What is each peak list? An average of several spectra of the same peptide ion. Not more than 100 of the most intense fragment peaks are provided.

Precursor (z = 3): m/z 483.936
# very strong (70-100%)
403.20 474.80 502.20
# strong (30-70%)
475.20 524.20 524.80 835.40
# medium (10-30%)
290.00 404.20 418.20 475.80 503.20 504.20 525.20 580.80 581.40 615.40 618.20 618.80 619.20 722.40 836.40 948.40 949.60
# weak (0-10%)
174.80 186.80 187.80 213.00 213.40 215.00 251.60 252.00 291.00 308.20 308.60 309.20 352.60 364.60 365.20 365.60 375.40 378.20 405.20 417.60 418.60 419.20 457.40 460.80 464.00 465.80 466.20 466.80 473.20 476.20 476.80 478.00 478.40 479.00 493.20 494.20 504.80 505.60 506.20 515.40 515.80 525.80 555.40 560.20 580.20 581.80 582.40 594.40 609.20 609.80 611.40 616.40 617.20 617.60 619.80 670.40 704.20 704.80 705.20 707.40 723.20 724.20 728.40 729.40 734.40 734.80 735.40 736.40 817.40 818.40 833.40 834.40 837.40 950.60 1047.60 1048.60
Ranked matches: {"TLYDTQLLVLDR": "99%"}
Modifications: none
Molecular formula: C65H108N16O21
Explained intensity: 59%
Annotation: 290.00 = y2, 403.20 = y3, 502.20 = y4, 251.60 = y4²⁺, 615.40 = y5, 308.20 = y5²⁺, 728.40 = y6, 618.80 = y10²⁺, 378.20 = b3, 493.20 = b4, 594.40 = b5, 722.40 = b6, 835.40 = b7, 418.20 = b7²⁺, 948.40 = b8, 474.80 = b8²⁺, 1047.60 = b9, 524.20 = b9²⁺, 580.80 = b10²⁺, 404.20 = y3 isotope, 503.20 = y4 isotope, 616.40 = y5 isotope, 836.40 = b7 isotope, 949.60 = b8 isotope, 1048.60 = b9 isotope

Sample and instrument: Biological source: Danio rerio. Fragmentation mode: CID. Fragments were measured at unit resolution, so match them within 0.5 m/z.